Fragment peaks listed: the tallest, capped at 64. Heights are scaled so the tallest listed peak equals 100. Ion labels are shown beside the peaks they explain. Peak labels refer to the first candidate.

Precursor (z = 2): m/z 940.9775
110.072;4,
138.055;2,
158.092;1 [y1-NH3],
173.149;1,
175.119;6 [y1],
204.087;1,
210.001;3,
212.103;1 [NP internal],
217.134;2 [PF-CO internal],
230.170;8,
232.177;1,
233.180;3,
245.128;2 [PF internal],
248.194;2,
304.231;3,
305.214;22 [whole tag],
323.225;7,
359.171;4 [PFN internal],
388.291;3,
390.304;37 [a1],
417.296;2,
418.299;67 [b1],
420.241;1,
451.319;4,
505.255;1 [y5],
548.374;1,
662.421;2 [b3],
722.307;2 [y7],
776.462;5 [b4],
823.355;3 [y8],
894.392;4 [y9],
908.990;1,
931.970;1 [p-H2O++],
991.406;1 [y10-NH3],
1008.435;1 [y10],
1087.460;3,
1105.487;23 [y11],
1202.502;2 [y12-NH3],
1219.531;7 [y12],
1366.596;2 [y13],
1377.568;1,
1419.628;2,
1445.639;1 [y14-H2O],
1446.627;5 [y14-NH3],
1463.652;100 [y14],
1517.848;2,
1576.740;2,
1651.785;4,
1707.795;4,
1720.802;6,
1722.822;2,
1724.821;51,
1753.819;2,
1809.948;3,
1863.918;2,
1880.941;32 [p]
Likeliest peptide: (tmtpro)-IPFNPNATGC(cam)GAAMR
Estimated confidence: 0.99
Modified residues: a TMTpro tag on the N-terminus and carbamidomethylation on C10
Elemental formula: C74[13C]7H130N22[15N]2O23S2
Precursor error: +2.5 ppm
Protein match: Protein ADP-ribosylarginine hydrolase-like (LOC103050993, A0A9F2QAA2)
Residues: 128-142
Taxon: Python bivittatus
Stretches of unproven order: G9-C10, G11-M14

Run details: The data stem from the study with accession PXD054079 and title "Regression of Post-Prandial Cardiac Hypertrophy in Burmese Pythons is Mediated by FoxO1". The sample analysed here came from Python bivittatus. Sample details: material: heart ventricle tissue; mixed: pooled feeding timepoints (TMT multiplex). Digestion protease: trypsin. MS/MS acquired on Q Exactive HF-X. Where isotope peaks gave a fragment's charge, it was converted to its singly charged m/z.